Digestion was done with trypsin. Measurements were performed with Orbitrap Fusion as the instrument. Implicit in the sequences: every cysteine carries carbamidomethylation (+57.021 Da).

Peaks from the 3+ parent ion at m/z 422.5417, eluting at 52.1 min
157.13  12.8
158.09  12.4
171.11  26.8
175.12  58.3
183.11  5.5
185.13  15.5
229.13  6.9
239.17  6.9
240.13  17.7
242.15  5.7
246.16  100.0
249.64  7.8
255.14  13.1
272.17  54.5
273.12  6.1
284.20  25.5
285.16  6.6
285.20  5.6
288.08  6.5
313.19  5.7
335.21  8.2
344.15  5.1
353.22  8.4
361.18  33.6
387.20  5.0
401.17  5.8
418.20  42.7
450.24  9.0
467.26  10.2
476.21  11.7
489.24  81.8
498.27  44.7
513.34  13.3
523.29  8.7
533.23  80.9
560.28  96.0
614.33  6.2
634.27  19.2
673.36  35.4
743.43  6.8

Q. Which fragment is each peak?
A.
* 175.12 = y1
* 246.16 = y2
* 361.18 = y3
* 476.21 = y4
* 533.23 = y5
* 634.27 = y6
* 158.09 = y1-NH3
* 229.13 = y2-NH3
* 344.15 = y3-NH3
* 560.28 = y10-NH3^2+
* 240.13 = b2-H2O
* 353.22 = b3-H2O
* 467.26 = b4-H2O
* 614.33 = b5-H2O
* 288.08 = internal GDD

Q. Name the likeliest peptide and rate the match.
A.
1. EKINFTGDDAR (confidence 99%)